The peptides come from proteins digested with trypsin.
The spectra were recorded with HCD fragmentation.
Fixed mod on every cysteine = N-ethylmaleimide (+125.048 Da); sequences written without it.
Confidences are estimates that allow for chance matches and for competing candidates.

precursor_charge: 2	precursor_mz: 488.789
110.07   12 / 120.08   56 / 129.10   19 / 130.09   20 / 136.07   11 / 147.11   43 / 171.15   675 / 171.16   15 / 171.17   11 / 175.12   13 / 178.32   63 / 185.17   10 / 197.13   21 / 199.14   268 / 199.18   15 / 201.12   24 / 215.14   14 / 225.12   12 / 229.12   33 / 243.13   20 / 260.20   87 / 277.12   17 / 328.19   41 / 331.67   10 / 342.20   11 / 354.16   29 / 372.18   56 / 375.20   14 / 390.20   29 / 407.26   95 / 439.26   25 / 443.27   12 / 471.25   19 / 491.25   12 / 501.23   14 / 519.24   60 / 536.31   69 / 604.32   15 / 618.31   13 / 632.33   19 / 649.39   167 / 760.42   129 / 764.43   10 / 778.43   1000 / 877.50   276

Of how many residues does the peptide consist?
8 residues in total.

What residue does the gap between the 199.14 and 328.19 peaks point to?
The residue matching the gap of 129.05 is glutamate (E), residue mass 129.04.

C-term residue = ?
It is lysine (K).

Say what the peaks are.
mz,ion
147.11,y1
260.20,y2
407.26,y3
536.31,y4
649.39,y5
778.43,y6
877.50,y7
439.26,y7++
199.14,b2
328.19,b3
129.10,y1-H2O
130.09,y1-NH3
760.42,y6-H2O
171.15,a2
201.12,internal VE-CO
215.14,internal EI-CO
225.12,internal EI-H2O
229.12,internal VE
243.13,internal EI
277.12,internal EF
342.20,internal VEI
354.16,internal EIE-H2O
372.18,internal EIE
390.20,internal IEF
471.25,internal VEIE
519.24,internal EIEF
120.08,F immonium

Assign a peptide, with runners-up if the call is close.
VVEIEFLK
P(correct): 99%

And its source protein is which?
adenine phosphoribosyltransferase (Rt10032_c06g2933, A0A511KG62, Rhodotorula toruloides), residues 172 to 179; number of other genes with the same peptide: 2.

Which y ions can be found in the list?
y1, y2, y3, y4, y5, y6 and y7.

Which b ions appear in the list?
b2 and b3.